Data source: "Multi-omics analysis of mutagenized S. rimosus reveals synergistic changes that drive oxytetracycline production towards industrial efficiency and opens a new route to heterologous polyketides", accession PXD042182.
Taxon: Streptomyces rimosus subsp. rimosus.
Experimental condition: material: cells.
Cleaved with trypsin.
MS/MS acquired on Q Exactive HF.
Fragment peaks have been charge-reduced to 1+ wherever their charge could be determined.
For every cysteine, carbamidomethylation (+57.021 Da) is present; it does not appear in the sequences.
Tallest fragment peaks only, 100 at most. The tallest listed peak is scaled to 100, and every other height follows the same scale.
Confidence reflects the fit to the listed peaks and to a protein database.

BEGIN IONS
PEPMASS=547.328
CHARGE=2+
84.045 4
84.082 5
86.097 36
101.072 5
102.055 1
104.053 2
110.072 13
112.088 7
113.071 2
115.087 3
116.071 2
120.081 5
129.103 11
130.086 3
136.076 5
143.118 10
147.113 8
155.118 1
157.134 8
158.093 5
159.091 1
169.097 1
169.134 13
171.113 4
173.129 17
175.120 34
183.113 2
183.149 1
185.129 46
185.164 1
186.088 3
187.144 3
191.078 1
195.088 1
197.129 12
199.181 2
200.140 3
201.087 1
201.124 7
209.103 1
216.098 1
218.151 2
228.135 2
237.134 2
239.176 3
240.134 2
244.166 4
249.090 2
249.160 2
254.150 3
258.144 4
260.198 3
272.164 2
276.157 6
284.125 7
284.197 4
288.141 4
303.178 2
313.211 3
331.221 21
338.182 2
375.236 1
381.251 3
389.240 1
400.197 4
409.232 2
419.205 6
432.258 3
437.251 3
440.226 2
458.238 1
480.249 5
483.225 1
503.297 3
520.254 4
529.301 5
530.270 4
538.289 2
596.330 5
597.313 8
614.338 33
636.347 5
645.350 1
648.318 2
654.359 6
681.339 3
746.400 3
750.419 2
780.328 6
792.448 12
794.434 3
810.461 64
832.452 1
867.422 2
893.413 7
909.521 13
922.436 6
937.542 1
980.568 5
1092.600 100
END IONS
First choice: IAVPVPADRR, 0.99
Mods: none
Elemental formula: C48H84N16O13
Monoisotopic mass: 1092.6404 Da
Matched intensity: 52%
Bonds covered: 7 of 9
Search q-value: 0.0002
Order not fixed by the main ion series: P6-D8
Interpreted peaks: imm L/I 86.10; imm R-NH3 112.09; int. AV-CO 143.12; a2 157.13; y1-NH3 158.09; int. PA 169.10; int. VP-CO 169.13; int. AV 171.11; y1 175.12; b2 185.13; int. VP 197.13; int. PAD 284.13; b3 284.20; y2-H2O 313.21; y2 331.22; b4 381.25; int. PADR 440.23; int. PVPAD 480.25; y5-H2O 596.33; y5-NH3 597.31; y5 614.34; int. PVPADR 636.35; y7-H2O 792.45; y7 810.46; y8 909.52; y9 980.57